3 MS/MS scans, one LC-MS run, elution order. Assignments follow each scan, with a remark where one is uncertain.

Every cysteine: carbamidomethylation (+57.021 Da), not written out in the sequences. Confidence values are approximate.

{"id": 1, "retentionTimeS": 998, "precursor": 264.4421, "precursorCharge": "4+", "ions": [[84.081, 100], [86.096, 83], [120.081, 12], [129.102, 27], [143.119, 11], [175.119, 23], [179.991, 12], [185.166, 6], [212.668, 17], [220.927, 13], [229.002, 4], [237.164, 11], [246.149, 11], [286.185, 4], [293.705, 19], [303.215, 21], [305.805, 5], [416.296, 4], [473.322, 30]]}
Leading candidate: no confident match

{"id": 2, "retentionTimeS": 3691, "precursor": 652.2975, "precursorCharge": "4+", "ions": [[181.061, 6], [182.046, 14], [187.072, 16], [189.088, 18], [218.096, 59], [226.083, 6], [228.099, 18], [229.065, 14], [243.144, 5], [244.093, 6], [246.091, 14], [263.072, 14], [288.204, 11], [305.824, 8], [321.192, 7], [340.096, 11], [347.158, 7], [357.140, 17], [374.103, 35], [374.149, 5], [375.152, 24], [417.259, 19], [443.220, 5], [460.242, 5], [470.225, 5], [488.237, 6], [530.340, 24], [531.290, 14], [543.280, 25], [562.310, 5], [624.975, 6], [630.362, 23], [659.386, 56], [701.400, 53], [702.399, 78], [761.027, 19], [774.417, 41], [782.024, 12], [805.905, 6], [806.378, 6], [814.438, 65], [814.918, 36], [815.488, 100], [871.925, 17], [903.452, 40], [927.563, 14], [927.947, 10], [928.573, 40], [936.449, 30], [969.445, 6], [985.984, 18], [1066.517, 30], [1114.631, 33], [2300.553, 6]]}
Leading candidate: not identified

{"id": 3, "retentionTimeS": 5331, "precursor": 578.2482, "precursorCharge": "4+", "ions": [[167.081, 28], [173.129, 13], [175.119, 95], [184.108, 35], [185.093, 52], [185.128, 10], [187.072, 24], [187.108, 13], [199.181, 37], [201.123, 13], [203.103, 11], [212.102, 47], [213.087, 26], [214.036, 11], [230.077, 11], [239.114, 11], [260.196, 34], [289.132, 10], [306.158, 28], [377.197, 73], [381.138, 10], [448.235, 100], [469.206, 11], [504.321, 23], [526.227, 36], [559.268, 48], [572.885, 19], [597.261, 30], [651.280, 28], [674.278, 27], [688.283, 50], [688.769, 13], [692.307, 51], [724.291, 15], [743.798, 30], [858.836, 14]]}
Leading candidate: unidentified

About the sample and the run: The sample derives from Toxoplasma gondii RH. Experimental condition: strain: RH; material: tachyzoites (purified from human foreskin fibroblasts); treatment: biotin 160 µM; time: 18 h; medium: D10 medium on human foreskin fibroblasts; extract: streptavidin pull-down of biotinylated proteins, on-bead trypsin digest. Proteins were subjected to digestion with trypsin. Spectrometer: Q Exactive.